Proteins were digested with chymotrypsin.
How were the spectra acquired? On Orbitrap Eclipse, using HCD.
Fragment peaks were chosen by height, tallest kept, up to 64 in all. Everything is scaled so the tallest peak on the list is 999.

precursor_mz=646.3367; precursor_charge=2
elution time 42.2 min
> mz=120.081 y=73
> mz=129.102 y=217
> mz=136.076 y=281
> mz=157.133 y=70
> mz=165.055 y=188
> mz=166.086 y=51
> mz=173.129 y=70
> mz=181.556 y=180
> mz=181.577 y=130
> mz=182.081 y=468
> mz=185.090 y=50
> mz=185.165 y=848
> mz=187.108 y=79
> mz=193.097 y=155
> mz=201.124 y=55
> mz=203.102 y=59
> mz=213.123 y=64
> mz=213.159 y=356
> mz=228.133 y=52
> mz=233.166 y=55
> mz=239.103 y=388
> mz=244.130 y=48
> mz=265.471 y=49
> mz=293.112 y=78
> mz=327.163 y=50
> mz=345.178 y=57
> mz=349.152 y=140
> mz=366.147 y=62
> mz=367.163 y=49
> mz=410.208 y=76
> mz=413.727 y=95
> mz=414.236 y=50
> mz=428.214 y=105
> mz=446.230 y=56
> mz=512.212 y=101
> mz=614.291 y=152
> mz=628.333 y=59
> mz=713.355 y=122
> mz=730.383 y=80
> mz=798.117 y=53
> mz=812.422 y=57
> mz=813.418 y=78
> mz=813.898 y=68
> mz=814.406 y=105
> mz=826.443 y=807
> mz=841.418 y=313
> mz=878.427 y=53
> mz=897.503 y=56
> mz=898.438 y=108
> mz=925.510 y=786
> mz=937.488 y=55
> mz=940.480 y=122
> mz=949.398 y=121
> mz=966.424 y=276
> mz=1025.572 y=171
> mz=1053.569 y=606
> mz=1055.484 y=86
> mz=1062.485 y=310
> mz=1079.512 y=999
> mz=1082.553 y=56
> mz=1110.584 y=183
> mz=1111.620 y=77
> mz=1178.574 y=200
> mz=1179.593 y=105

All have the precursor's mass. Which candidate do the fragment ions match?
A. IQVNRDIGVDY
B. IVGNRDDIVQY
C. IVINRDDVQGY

Candidate C, IVINRDDVQGY. Matched ions (b and y): 3 for A, 5 for B and 12 for C.

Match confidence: 0.99
Interpreted peaks: 136.076 -> imm. Y | 182.081 -> y1 | 185.165 -> a2 | 213.159 -> b2 | 228.133 -> int(IN) | 239.103 -> y2 | 349.152 -> y3-H2O | 367.163 -> y3 | 413.727 -> b7++ | 826.443 -> b7 | 925.510 -> b8 | 949.398 -> y8-NH3 | 966.424 -> y8 | 1025.572 -> a9 | 1053.569 -> b9 | 1062.485 -> y9-NH3 | 1079.512 -> y9 | 1110.584 -> b10 | 1178.574 -> y10